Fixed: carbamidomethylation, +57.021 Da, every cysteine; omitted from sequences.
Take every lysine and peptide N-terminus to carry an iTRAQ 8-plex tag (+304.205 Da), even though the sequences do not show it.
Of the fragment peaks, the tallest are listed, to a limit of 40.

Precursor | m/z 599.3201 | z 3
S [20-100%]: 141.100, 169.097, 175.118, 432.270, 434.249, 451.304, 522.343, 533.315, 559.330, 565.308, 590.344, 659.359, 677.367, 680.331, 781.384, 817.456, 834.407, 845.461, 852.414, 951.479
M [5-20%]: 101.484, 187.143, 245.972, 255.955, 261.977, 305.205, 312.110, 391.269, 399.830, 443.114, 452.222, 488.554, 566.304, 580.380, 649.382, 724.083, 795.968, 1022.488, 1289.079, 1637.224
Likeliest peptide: EVGSPAVATDINYR - 99%
PTMs: only the fixed ones | Formula: C71[13C]7H126N21[15N]O26 | Error: -1.9 ppm | Share of listed intensity explained: 74% | Bonds covered: 12 of 13 | Precursor neutral mass: 1794.938 Da
Ions assigned: 175.118 is y1; 452.222 is y3; 565.308 is y4; 680.331 is y5; 781.384 is y6; 852.414 is y7; 951.479 is y8; 1022.488 is y9; 434.249 is b1; 533.315 is b2; 590.344 is b3; 677.367 is b4; 845.461 is b6; 834.407 is y7-H2O; 659.359 is b4-H2O; 649.382 is a4; 817.456 is a6; 141.100 is internal PA-CO; 169.097 is internal PA; 305.205 is intact tag; 566.304 is y4 isotope

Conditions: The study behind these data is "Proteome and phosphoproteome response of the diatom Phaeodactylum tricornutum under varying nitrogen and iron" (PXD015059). Sample from Phaeodactylum tricornutum. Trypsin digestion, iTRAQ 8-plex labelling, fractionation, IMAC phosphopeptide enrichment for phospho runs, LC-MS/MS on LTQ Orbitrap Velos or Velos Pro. Recorded for this sample: material: cells; fraction: fraction 2. Run on LTQ Orbitrap Velos.